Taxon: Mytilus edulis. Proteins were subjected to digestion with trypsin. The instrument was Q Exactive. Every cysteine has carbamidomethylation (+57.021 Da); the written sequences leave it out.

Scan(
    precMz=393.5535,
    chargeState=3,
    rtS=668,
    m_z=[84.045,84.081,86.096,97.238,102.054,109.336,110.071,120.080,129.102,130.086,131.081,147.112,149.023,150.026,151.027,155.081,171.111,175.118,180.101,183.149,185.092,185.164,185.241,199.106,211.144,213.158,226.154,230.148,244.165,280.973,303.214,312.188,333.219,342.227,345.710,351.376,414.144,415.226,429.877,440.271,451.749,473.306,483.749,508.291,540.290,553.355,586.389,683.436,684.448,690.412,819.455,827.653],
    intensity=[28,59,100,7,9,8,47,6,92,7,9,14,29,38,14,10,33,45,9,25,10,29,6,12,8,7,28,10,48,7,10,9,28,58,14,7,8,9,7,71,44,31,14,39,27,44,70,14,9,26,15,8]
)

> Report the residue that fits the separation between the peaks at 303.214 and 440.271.
Here the gap is 137.057, a match for histidine (H) with its residue mass of 137.059.

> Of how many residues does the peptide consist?
It has 9 residues.

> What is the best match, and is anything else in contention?
  VLM[+15.9949]EHIHKR, near certain

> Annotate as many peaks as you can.
175.118 → y1
303.214 → y2
440.271 → y3
553.355 → y4
690.412 → y5
345.710 → y5^2
819.455 → y6
483.749 → y7^2
540.290 → y8^2
213.158 → b2
451.749 → y7-CH4SO^2
508.291 → y8-CH4SO^2
185.164 → a2
414.144 → internal M[+15.9949]EH
84.045 → imm(E-H2O)
84.081 → imm(K-NH3)
86.096 → imm(L/I)
102.054 → imm(E)
110.071 → imm(H)